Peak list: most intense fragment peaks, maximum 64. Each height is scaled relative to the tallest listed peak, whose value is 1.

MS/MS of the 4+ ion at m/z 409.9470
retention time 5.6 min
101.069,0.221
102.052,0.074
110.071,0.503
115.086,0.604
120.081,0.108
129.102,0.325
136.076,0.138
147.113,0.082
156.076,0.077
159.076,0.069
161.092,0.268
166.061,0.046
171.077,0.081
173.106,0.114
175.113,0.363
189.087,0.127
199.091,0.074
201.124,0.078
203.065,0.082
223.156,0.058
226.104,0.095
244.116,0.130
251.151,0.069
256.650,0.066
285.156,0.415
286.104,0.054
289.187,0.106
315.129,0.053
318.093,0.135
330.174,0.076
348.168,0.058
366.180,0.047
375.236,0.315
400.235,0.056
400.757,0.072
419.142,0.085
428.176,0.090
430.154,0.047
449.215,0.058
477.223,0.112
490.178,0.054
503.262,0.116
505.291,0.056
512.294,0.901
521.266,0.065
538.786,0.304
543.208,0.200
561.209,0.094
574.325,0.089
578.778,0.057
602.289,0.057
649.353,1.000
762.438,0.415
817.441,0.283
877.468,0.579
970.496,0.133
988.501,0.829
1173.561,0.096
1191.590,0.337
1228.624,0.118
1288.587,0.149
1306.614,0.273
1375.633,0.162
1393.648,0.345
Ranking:
#1 AATSDDAQDIHHSIR	high, 99%
Molecular formula: C66H105N23O26 | Theoretical neutral mass: 1635.7601 Da | Residues the ladder does not order: A1-T3, S13-R15
Ions assigned: Imm-H 110.071, a2 115.086, internal TS-CO 161.092, internal TS-H2O 171.077, internal TS 189.087, internal SI 201.124, internal SD 203.065, internal IH-CO 223.156, internal IH 251.151, y4^2+ 256.650, internal DAQ 315.129, internal SDD 318.093, internal DIH 366.180, y3 375.236, internal TSDD 419.142, b5-H2O 428.176, internal DDAQ 430.154, y8^2+ 503.262, y4 512.294, y9^2+ 538.786, b6-H2O 543.208, b6 561.209, y5 649.353, y6 762.438, y7 877.468, y8-NH3 988.501, y10 1191.590, y11-H2O 1288.587, y11 1306.614, y12-H2O 1375.633, y12 1393.648

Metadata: Digestion was done with trypsin.